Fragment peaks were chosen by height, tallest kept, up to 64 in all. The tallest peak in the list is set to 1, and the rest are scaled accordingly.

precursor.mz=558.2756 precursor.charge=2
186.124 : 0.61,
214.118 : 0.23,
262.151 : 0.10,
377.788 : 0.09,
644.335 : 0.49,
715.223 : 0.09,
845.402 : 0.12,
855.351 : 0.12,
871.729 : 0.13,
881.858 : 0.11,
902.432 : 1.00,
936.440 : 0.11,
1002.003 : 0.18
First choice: NVGSNPGIDRS
ID confidence: 90%
Other candidates: none
Mods: none | Theoretical neutral mass: 1114.5367 Da | Error: -0.0 ppm | Explained intensity: 75% | Cleavages seen: 4 of 10 | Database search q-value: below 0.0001 | Protein match: Sulfur oxidation protein SoxB (soxB, Q8KDM5) | Taxon: Chlorobaculum tepidum | Measured neutral mass: 1114.537 Da
Peak annotations: 262.151 -> y2, 644.335 -> y6, 845.402 -> y8, 902.432 -> y9, 214.118 -> b2, 186.124 -> a2

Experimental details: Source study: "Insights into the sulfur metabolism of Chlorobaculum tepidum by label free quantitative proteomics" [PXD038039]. The sample analysed here came from Chlorobaculum tepidum TLS. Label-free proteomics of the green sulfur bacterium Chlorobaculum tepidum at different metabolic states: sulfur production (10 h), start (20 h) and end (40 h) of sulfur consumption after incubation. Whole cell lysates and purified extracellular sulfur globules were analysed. Sample conditions: material: whole cell lysate; time: 40 hours post incubation. The protease used was trypsin. Fragmentation by HCD.